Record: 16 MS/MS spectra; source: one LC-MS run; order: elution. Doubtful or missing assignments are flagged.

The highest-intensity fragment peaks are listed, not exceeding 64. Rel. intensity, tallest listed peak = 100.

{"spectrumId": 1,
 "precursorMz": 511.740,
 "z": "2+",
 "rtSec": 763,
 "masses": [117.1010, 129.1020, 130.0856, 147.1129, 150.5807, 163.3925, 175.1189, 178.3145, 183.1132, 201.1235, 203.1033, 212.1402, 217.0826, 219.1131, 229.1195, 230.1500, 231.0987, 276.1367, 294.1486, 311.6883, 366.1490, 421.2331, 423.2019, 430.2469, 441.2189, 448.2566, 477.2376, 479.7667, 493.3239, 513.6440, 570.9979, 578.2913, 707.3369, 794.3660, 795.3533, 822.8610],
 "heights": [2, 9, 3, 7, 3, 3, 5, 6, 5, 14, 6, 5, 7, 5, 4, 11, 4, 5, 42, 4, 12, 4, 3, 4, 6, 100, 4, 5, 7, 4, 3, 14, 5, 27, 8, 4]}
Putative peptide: EVSETTNSR [90%]
Molecular formula: C39H67N13O19
Assignments: 175.12 -> y1, 201.12 -> a2, 229.12 -> b2, 477.24 -> y4, 578.29 -> y5, 707.34 -> y6, 794.37 -> y7

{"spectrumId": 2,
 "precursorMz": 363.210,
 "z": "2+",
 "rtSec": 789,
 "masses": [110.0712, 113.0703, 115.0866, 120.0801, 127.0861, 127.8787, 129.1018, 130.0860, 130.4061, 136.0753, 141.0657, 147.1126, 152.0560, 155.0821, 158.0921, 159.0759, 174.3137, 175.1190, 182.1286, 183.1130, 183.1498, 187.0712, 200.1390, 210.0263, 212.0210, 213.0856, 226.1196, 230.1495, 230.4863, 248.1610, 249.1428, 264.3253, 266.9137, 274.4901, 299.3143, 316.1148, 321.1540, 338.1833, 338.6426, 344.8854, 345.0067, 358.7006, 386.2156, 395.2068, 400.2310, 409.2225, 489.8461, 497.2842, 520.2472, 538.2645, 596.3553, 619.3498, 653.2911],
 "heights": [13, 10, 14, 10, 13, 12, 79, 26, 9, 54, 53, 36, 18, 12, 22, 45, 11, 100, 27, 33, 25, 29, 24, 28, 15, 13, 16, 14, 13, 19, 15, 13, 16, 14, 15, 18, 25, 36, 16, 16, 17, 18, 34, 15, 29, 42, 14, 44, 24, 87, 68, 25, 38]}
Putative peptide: not identified

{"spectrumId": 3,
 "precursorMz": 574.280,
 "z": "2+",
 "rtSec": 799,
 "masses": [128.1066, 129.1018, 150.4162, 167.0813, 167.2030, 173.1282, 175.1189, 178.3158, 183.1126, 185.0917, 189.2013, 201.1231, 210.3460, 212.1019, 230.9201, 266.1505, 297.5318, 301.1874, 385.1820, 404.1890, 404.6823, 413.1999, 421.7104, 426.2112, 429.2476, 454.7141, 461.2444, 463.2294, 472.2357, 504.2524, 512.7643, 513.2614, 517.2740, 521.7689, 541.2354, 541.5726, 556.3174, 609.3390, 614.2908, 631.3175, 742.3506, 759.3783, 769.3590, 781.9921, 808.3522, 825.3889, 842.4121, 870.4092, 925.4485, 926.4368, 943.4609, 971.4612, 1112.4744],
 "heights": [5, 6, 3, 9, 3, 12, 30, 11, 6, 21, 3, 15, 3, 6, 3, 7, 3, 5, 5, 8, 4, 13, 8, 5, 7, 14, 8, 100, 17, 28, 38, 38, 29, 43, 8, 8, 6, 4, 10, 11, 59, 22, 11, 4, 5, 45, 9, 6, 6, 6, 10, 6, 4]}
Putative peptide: not identified

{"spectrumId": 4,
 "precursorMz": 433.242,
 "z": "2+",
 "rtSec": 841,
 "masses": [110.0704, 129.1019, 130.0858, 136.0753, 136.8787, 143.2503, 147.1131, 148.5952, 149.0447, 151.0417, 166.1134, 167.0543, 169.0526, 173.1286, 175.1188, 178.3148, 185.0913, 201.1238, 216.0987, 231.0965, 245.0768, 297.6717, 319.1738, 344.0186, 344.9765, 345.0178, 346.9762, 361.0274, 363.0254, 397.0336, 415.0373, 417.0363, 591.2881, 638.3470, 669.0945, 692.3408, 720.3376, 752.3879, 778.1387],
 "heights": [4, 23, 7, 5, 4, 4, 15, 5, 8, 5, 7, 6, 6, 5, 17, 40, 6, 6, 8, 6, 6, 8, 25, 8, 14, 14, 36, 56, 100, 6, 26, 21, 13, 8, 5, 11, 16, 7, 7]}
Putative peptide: none found

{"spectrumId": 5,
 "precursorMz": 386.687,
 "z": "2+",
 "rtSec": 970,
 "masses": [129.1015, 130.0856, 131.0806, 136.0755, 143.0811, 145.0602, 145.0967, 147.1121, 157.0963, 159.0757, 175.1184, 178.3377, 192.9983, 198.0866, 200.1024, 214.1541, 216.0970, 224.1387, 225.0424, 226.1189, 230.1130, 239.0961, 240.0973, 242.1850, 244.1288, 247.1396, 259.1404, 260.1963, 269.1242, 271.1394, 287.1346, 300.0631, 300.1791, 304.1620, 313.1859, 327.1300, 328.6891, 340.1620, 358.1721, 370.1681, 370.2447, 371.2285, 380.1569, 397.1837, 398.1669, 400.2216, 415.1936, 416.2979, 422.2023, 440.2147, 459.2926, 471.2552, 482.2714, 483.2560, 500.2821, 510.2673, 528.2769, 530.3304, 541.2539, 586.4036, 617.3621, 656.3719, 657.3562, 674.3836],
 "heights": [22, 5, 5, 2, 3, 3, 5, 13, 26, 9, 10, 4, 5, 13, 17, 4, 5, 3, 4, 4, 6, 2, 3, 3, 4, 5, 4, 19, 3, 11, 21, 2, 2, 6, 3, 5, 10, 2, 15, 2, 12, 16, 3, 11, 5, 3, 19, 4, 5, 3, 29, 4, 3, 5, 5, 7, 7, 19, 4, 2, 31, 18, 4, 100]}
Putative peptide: no peptide assigned

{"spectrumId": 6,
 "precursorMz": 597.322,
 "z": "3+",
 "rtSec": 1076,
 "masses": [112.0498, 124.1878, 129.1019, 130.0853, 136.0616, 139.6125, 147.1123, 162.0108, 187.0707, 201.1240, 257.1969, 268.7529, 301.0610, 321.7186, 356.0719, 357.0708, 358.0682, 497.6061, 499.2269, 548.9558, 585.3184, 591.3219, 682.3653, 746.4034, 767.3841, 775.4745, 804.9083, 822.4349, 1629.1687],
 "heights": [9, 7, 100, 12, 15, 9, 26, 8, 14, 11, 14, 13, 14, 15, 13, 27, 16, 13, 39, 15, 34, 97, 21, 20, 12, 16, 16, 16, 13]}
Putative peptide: KKYPPPVEYPSPPYK [25%] or NRPC(+57.02)KVVEVSTSKTGK [25%] or another sequence or form [50%]
Different peptides fit this precursor.
Assignments (best match): 129.10 -> b2++, 130.09 -> y1-NH3, 147.11 -> y1, 257.20 -> b2, 767.38 -> y13++, 822.43 -> b14++

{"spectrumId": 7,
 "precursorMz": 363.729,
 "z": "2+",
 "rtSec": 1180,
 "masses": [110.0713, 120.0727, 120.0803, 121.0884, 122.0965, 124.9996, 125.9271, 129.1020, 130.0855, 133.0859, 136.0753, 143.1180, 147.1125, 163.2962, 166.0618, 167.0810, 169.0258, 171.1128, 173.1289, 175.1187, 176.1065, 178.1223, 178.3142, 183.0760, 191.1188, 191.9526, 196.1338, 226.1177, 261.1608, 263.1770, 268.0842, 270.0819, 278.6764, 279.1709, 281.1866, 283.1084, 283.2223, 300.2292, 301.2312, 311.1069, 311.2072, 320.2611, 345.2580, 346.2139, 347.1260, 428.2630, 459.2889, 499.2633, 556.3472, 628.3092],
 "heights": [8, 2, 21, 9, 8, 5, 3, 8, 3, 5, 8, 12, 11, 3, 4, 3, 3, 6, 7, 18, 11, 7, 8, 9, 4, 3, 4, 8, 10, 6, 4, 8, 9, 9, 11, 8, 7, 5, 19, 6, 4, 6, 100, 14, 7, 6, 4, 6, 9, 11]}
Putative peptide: none found

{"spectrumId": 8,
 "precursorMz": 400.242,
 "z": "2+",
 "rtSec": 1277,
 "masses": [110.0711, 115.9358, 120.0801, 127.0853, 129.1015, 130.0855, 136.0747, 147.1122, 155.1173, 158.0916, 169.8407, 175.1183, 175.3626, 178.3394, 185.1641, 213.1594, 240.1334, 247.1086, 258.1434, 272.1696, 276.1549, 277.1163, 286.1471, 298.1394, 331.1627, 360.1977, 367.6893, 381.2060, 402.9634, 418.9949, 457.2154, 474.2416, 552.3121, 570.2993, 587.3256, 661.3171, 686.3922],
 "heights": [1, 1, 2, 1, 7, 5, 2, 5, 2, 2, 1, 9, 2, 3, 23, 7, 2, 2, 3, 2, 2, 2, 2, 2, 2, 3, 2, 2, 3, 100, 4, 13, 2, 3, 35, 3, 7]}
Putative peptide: LVINGQR [90%]
Molecular formula: C34H62N12O10
Assignments: 158.09 -> y1-NH3, 175.12 -> y1, 185.16 -> a2, 213.16 -> b2, 286.15 -> y2-NH3, 360.20 -> y3, 457.22 -> y4-NH3, 474.24 -> y4, 570.30 -> y5-NH3, 587.33 -> y5, 686.39 -> y6

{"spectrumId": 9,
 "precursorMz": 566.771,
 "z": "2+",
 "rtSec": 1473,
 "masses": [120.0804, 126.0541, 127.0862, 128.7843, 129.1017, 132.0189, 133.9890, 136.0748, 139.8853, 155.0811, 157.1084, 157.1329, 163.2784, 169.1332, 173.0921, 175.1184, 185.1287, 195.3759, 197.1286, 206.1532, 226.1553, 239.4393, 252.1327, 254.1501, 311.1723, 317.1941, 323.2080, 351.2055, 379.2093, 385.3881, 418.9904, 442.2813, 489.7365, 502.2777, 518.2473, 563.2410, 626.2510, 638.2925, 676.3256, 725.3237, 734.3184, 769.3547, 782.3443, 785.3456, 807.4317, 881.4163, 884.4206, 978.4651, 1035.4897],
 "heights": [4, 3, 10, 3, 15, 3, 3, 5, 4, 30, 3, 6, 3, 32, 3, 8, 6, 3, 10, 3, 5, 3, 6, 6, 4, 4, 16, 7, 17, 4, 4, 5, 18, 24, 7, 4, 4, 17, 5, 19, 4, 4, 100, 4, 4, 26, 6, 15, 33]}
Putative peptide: PGPVGSGSDFGR [90%]
Molecular formula: C48H73N15O17
Assignments: 120.08 -> F immonium, 127.09 -> a2, 155.08 -> b2, 157.11 -> y1-H2O, 169.13 -> internal PV-CO, 175.12 -> y1, 197.13 -> internal PV, 252.13 -> b3, 254.15 -> internal GPV, 311.17 -> internal GPVG, 323.21 -> a4, 351.21 -> b4, 379.21 -> y3, 489.74 -> y10++, 518.25 -> y11++, 638.29 -> y6, 725.32 -> y7, 782.34 -> y8, 881.42 -> y9, 978.47 -> y10, 1035.49 -> y11

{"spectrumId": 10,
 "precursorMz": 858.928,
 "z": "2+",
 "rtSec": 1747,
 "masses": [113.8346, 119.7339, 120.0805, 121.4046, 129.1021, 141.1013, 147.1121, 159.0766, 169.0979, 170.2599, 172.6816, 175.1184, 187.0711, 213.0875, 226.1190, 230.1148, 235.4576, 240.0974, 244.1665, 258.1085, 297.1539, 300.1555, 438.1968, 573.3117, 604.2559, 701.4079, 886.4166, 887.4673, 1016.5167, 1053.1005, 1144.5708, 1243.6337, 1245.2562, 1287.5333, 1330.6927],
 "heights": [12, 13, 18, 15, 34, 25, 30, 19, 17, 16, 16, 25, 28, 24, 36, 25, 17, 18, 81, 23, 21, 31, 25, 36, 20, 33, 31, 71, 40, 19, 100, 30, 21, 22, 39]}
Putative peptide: no peptide assigned

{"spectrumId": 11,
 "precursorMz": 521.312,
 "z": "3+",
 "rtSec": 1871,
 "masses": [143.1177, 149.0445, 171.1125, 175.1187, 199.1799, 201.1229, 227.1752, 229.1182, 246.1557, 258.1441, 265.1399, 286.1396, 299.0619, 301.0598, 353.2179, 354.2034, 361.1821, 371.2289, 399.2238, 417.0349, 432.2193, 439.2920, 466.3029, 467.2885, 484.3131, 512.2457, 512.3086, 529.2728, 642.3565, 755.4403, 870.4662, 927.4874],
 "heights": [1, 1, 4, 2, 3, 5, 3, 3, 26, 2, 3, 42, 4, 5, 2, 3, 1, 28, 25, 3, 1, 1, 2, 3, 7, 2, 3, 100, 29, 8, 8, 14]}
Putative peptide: none found

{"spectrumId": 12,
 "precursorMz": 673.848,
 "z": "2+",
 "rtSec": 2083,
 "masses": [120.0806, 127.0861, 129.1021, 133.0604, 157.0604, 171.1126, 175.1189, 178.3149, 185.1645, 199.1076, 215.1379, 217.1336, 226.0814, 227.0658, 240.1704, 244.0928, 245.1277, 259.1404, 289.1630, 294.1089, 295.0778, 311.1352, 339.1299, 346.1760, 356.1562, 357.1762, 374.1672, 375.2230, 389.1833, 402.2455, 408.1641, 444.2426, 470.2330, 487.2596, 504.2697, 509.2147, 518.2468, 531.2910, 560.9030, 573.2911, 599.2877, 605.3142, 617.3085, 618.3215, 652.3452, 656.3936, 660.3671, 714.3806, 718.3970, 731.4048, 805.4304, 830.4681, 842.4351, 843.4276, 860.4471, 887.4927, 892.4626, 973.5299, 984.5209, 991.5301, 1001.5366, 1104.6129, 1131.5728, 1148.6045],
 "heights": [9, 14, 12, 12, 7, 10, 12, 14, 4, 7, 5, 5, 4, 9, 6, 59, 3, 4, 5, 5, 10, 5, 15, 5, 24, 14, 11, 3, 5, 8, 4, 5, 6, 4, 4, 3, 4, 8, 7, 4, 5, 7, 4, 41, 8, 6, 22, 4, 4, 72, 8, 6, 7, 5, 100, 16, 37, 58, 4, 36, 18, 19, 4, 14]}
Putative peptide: unassigned

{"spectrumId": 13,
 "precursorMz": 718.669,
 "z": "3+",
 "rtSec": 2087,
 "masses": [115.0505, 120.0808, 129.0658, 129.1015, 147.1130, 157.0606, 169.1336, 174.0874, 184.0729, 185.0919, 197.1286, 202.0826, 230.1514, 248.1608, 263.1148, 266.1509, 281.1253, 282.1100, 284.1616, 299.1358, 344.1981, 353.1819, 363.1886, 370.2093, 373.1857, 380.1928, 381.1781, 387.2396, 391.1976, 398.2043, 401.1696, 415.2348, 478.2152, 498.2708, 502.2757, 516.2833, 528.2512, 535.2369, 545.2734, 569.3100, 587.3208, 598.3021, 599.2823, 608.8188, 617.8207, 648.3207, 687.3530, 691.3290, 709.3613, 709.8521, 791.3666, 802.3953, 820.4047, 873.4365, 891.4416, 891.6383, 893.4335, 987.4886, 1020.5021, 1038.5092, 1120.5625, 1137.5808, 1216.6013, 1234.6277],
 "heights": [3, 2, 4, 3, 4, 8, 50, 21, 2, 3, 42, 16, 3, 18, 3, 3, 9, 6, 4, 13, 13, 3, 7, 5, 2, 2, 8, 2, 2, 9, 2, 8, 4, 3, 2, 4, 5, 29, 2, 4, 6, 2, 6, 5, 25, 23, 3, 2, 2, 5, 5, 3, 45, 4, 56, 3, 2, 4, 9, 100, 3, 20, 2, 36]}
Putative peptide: unassigned

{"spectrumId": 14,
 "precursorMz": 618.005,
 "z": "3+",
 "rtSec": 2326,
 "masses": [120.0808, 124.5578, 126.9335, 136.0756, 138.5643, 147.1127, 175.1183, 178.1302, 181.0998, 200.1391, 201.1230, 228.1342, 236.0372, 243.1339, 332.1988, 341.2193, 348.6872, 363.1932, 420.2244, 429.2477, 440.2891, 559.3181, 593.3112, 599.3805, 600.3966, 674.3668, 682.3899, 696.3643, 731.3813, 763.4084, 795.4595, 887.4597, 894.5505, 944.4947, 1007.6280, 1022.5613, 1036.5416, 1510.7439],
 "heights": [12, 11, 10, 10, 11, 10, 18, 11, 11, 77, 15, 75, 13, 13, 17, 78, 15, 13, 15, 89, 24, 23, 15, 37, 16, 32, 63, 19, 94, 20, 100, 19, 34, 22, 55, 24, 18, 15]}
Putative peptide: unidentified
Part of the spectrum fits: NILVIGPVPGQK (2+, m/z 617.88): 147.11 -> y1, 228.13 -> b2, 341.22 -> b3, 429.25 -> y4, 440.29 -> b4, 682.39 -> y7, 1007.63 -> y10

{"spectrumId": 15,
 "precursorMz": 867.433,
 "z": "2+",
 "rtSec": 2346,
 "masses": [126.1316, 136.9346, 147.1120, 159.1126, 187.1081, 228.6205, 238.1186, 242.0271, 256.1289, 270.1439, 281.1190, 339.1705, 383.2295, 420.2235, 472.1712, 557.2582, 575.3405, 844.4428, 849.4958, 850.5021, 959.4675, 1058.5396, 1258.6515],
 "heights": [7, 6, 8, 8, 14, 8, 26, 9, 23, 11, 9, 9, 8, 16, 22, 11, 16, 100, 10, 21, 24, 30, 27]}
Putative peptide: no peptide assigned

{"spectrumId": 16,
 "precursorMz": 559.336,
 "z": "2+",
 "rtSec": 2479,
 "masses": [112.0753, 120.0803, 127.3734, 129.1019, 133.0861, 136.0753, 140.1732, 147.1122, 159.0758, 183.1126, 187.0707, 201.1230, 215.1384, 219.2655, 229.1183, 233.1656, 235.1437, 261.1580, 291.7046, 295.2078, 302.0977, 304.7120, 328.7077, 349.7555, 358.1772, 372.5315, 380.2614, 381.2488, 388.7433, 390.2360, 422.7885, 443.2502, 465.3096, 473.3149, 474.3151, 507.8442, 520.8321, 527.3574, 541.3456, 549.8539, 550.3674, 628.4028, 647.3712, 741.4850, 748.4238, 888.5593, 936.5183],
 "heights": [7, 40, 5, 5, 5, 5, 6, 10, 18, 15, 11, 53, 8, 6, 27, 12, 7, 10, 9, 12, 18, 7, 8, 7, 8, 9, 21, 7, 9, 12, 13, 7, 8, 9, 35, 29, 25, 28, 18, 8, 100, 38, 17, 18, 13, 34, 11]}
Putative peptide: no peptide assigned

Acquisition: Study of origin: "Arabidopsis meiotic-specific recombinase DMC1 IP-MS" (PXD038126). The analysed material came from Arabidopsis thaliana. The study searched for regulators of the meiotic recombinase DMC1 stability in Arabidopsis by anti-FLAG immunoprecipitation-mass spectrometry of DMC1-FLAG transgenic plants, with empty-vector (FLAG) plants used to remove background interactors. Candidate interactors were analysed for GO enrichment and DMC1 ubiquitination sites were mapped. Sample conditions: treatment: anti-FLAG immunoprecipitation. The proteins had been digested by trypsin. The instrument was Orbitrap Fusion Lumos, and the fragmentation method was HCD.